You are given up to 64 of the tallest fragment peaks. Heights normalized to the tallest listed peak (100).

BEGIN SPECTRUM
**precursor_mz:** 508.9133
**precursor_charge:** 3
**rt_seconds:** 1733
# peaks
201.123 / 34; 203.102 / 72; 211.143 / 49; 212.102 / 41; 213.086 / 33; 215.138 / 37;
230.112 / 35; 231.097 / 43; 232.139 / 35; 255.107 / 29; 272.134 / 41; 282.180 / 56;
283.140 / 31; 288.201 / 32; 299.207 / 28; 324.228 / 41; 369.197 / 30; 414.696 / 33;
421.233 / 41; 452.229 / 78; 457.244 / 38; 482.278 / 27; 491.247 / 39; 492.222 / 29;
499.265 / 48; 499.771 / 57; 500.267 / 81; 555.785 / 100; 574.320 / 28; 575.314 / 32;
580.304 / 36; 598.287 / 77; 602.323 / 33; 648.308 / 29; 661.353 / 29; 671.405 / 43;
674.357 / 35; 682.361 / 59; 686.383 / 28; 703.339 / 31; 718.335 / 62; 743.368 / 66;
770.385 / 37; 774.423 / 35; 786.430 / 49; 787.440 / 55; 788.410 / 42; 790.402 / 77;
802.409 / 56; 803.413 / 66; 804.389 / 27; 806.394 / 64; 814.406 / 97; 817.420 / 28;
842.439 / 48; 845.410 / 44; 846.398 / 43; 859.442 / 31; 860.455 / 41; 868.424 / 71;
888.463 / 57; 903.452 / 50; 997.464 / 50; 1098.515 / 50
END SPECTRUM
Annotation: 232.139 [y2]; 369.197 [y3]; 482.278 [y4]; 682.361 [y6]; 868.424 [y8]; 997.464 [y9]; 1098.515 [y10]; 598.287 [y11++]; 201.123 [b2]
Proposed sequence: VTEPTEGEAEIHGR
Estimated confidence: 90%
Theoretical neutral mass: 1523.7216 Da
Mass error: -2.3 ppm
Matched intensity: 15%
Bonds covered: 9 of 13
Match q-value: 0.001
Observed mass: 1523.718 Da
Order not shown by the fragments: V1-T2, G7-E8, A9-E10, G13-R14

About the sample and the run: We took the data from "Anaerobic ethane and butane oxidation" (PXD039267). Cell pellets washed in PBS, lysed in 5% SDS with DTT, alkylated with iodoacetamide, S-Trap digestion; nanoLC-MS/MS on Q Exactive HF-X; searched against closed MAGs in Proteome Discoverer. Experimental condition: organism: enrichment culture dominated by Candidatus Alkanivorans nitratireducens; material: enrichment culture cells; treatment: butane and nitrate; time: Phase 1 (nitrate reduction); setting: anaerobic bioreactor. The enzyme used for digestion was trypsin. Fragmentation method: HCD.